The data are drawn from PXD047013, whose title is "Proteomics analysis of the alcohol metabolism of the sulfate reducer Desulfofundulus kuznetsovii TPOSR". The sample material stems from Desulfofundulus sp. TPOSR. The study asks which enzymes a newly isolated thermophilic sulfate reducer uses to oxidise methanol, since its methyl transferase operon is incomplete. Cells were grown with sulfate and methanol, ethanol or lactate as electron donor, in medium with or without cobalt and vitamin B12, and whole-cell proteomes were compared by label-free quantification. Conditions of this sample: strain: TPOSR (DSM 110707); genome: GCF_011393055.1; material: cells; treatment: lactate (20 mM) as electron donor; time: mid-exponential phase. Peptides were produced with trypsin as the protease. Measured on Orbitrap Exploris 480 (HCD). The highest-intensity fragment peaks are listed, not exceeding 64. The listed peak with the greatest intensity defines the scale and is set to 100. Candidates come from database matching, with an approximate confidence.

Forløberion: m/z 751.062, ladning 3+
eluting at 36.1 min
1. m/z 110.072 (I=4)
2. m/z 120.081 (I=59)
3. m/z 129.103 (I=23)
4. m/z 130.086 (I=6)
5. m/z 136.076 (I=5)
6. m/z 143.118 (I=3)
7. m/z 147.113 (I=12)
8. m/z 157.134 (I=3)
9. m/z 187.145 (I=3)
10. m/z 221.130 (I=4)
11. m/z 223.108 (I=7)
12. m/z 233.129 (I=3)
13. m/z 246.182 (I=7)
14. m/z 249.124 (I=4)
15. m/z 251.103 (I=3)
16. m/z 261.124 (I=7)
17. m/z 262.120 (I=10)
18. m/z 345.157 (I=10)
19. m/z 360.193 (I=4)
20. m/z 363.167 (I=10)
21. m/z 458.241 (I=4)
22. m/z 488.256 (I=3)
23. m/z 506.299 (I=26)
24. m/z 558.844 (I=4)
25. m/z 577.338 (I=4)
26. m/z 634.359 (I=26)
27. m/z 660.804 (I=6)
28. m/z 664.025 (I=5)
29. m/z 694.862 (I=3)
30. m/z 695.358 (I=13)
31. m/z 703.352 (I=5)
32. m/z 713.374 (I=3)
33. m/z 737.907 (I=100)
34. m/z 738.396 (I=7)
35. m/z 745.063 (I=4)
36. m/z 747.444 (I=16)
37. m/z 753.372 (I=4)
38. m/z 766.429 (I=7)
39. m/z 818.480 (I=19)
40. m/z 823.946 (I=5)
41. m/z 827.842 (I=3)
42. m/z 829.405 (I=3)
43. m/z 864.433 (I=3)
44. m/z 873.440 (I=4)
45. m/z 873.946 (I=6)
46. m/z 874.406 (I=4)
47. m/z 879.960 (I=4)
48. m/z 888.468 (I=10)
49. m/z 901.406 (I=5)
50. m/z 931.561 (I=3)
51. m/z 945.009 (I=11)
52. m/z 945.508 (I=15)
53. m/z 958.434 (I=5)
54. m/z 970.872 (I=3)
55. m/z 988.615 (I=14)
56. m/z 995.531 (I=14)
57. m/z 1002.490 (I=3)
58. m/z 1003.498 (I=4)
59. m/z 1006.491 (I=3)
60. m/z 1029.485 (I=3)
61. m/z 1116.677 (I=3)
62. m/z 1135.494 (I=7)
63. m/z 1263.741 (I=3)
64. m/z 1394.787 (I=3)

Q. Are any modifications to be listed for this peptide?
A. The answer is no.

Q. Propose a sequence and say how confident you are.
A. GGFTLEDHMFKGLAIGAPYVK - 99%

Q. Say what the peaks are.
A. [(120.081, "immonium F"), (634.359, "y(6)"), (506.299, "y(4)"), (129.103, "y(1)-18"), (818.480, "y(8)"), (747.444, "y(7)"), (945.508, "y(17)^2 13C"), (995.531, "y(18)^2"), (147.113, "y(1)"), (945.009, "y(17)^2"), (888.468, "y(16)^2"), (363.167, "b(4)"), (262.120, "b(3)"), (345.157, "b(4)-18"), (1135.494, "b(10)"), (246.182, "y(2)"), (766.429, "y(14)^2"), (261.124, "int(PY)"), (130.086, "y(1)-17"), (660.804, "b(12)^2"), (873.946, "b(17)^2 13C"), (136.076, "immonium Y"), (823.946, "y(15)^2"), (664.025, "y(18)^3"), (221.130, "int(FT-28)"), (577.338, "y(5)"), (745.063, "p-18^3"), (110.072, "immonium H"), (558.844, "y(11)^2"), (249.124, "int(FT)"), (873.440, "b(17)^2"), (360.193, "int(PYV)"), (1003.498, "b(19)^2"), (458.241, "b(5)-18"), (1116.677, "y(11)"), (233.129, "int(PY-28)"), (864.433, "b(17)-18^2"), (1263.741, "y(12)"), (931.561, "y(9)"), (829.405, "b(16)-17^2"), (1394.787, "y(13)")]